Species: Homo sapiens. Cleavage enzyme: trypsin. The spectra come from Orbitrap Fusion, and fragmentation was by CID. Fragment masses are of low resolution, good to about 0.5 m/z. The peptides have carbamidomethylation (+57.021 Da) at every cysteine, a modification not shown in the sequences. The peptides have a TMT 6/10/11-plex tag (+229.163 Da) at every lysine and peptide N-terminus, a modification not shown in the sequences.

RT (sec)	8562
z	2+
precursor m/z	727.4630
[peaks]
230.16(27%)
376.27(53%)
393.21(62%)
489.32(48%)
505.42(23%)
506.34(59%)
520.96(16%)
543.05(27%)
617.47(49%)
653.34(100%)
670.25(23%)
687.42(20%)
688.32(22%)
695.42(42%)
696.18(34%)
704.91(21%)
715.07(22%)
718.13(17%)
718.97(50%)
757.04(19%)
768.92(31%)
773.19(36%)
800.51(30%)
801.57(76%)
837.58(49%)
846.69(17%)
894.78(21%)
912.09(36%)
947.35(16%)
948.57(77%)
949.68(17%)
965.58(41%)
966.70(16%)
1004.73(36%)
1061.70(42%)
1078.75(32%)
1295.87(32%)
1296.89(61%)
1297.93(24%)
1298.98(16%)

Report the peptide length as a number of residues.
8 residues.

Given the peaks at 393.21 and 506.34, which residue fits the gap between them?
Observed difference: 113.13. Matching residue: leucine or isoleucine (L/I). Residue mass: 113.08.

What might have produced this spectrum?
1) YLFALQLK | very strong, 99%

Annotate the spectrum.
653.34: b3
948.57: y6
801.57: y5
393.21: b1
506.34: b2
376.27: y1
617.47: y3
837.58: b5
489.32: y2
1061.70: y7
965.58: b6
1078.75: b7
949.68: y6 M+1
966.70: b6 M+1

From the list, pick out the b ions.
b1, b2, b3, b5, b6 and b7.

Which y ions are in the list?
y1, y2, y3, y5, y6 and y7.

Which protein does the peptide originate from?
FERM, ARHGEF and pleckstrin domain-containing protein 2 (FARP2, O94887), residues 138 to 145.